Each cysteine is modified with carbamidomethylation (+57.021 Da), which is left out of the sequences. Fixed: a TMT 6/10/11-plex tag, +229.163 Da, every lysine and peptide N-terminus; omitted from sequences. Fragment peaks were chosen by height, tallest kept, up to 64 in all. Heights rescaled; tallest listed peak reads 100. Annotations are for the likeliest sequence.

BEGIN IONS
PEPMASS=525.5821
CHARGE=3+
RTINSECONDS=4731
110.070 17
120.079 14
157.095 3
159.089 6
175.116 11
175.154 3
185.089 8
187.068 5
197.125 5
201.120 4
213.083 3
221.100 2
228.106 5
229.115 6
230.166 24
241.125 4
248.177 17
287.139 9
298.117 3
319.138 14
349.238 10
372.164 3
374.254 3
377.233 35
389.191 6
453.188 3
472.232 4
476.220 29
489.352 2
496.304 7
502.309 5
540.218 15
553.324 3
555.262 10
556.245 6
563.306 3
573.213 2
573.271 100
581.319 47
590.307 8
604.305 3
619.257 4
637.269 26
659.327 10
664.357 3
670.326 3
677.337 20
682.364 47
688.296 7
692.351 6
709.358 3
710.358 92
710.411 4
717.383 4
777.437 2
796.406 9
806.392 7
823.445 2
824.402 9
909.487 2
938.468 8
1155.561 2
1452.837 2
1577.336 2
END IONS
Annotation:
- 175.12: y1
- 453.19: y3
- 540.22: y4
- 637.27: y5
- 319.14: y5^2+
- 377.23: b1
- 581.32: b3
- 710.36: b4
- 823.45: b5
- 938.47: b6
- 389.19: y3-64
- 476.22: y4-64
- 573.27: y5-64
- 619.26: y5-18
- 287.14: y5-64^2+
- 688.30: y6-64
- 563.31: b3-18
- 692.35: b4-18
- 349.24: a1
- 496.30: a2
- 553.32: a3
- 682.36: a4
- 157.10: int(PS-28)
- 185.09: int(PS)
- 187.07: int(GE)
- 201.12: int(ID-28)
- 213.08: int(DP)
- 229.12: int(ID)
- 120.08: immonium F
- 230.17: whole tag
Putative peptide: FFGEIDPSMM[Oxidation]R 60%; or FFGEIDPSM[Oxidation]MR 35%
The site of the modification is ambiguous.
Source protein: Voltage-dependent calcium channel subunit alpha-2/delta-1 (Cacna2d1, O08532) | Observed mass: 1573.724 Da

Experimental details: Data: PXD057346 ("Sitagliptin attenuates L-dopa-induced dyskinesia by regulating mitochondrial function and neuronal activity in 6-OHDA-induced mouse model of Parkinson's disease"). Organism(s): Mus musculus. Experimental condition: run type: fraction series; material: striatum; mixed conditions: vehicle + L-dopa and sitagliptin + L-dopa; fraction: fraction 05. Proteolytic enzyme: trypsin. Instrument: Orbitrap Exploris 240; fragmentation: HCD.